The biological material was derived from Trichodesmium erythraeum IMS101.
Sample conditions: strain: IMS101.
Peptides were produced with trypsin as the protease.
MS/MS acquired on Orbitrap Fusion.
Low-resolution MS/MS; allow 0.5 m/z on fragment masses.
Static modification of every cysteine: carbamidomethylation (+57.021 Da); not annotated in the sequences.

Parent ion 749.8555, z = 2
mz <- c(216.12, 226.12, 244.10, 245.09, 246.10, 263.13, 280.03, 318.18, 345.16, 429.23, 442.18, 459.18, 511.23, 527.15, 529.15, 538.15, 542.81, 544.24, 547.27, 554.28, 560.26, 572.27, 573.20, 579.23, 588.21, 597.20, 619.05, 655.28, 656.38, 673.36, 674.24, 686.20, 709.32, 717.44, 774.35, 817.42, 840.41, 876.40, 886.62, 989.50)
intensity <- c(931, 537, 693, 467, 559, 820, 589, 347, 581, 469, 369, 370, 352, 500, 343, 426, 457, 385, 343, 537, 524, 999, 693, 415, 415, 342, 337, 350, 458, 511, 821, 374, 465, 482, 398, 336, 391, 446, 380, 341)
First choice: KNESLTTTNETNF (high)
Modified residues: none
Error: +1.2 ppm
Explained intensity: 24%
From protein: Sulfite reductase [ferredoxin] (Tery_3544, Q10YP3)
Organism: Trichodesmium erythraeum
Observed mass: 1497.696 Da
Annotation: b2-NH3+ (226.12); y2+ (280.03); b4-NH3+ (442.18); b4+ (459.18); b5-H2O+ (554.28); b5+ (572.27); b6+ (673.36); b7+ (774.35); b9+ (989.50)